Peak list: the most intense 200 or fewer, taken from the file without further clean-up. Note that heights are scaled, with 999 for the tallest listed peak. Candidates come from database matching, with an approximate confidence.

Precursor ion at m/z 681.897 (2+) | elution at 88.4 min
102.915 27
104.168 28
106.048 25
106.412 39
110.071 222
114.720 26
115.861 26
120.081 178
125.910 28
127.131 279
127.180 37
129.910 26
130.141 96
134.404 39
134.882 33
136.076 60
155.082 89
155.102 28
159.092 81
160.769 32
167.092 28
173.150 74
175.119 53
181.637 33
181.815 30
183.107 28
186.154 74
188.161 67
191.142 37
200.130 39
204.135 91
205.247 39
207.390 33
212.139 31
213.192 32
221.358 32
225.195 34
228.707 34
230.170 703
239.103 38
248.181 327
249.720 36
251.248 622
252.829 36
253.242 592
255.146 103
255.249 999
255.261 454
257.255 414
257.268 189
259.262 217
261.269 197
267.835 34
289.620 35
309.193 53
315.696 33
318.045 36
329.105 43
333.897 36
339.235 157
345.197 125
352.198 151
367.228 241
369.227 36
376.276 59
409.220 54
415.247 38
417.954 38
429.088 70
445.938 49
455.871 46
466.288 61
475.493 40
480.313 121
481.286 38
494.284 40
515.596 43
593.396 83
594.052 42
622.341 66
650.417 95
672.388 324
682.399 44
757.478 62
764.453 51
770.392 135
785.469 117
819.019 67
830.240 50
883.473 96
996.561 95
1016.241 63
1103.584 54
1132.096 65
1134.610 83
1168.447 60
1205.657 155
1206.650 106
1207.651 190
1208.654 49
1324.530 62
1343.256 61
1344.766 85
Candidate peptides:
  [TMT6plex]-HLLGWTGPPR: secure
Modified residues: a TMT 6/10/11-plex tag on the N-terminus; Formula: C61[13C]4H100N17[15N]O14; Calculated mass: 1361.7771 Da; Species: Cyprinodon variegatus; Residues whose order the peaks leave open: W5-G7
Annotated peaks:
230.17: tag ion
127.13: reporter
367.23: b1
110.07: immonium H
339.24: a1
352.20: y3-NH3
770.39: y7
480.31: b2
255.15: y2-NH3
130.14: reporter
883.47: y8
996.56: y9
650.42: b4
593.40: b3
159.09: immonium W
409.22: y4-NH3
175.12: y1
369.23: y3

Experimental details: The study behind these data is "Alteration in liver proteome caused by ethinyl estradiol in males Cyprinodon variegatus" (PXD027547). Sample: Cyprinodon variegatus. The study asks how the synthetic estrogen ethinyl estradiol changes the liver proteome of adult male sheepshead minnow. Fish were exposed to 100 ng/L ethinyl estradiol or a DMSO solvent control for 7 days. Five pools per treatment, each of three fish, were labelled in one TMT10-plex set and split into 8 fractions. The sample: run type: fraction series; material: liver; sex: male; TMT mix: 5 ethinyl estradiol 100 ng/L pools and 5 solvent control (DMSO) pools; time: 7 days exposure. Proteins were digested with trypsin. Instrument for these spectra: LTQ Orbitrap Elite.